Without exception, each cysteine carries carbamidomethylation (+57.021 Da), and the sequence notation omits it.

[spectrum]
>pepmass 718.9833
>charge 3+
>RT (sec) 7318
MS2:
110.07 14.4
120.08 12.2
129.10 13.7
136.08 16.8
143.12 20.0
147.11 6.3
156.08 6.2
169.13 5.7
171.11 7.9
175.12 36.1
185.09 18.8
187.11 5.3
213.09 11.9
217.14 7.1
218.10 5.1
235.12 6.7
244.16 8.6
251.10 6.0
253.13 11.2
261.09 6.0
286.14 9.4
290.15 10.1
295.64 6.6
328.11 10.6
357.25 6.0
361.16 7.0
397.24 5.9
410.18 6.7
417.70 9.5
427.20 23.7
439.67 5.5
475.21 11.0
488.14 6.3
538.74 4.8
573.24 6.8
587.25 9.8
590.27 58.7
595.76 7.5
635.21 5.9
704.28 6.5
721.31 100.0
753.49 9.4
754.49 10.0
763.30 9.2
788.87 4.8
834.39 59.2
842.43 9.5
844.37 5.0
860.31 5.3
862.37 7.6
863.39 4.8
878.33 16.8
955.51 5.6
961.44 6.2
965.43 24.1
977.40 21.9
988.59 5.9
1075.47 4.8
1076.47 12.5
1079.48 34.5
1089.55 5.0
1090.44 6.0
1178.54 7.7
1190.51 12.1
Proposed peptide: DPDCFKDVVNMLMYHDR
Chance of being right: 98%
Molecular formula: C92H139N25O29S3 | Calculated mass: 2153.9333 Da | Explained intensity: 71% | Bonds covered: 14 of 16 | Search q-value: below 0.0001 | Taxon: Mus musculus | Measured neutral mass: 2153.928 Da
Assignments: {"immonium H": 110.07, "immonium F": 120.08, "immonium Y": 136.08, "y1": 175.12, "a2": 185.09, "b2": 213.09, "y2": 290.15, "y4++": 295.64, "b3": 328.11, "y5++": 361.16, "y3-NH3": 410.18, "y6++": 417.70, "y3": 427.20, "b7++": 439.67, "b9++": 538.74, "y4-NH3": 573.24, "b10-NH3++": 587.25, "y4": 590.27, "b10++": 595.76, "b5": 635.21, "y5-NH3": 704.28, "y5": 721.31, "b6": 763.30, "y6": 834.39, "b7-H2O": 860.31, "b7": 878.33, "y7": 965.43, "b8": 977.40, "b9": 1076.47, "y8": 1079.48, "y9": 1178.54, "b10": 1190.51}

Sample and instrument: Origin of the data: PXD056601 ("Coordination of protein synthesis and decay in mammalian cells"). Sample species: Mus musculus. The enzyme used for digestion was trypsin. Spectra from Orbitrap Exploris 480, fragmentation method HCD.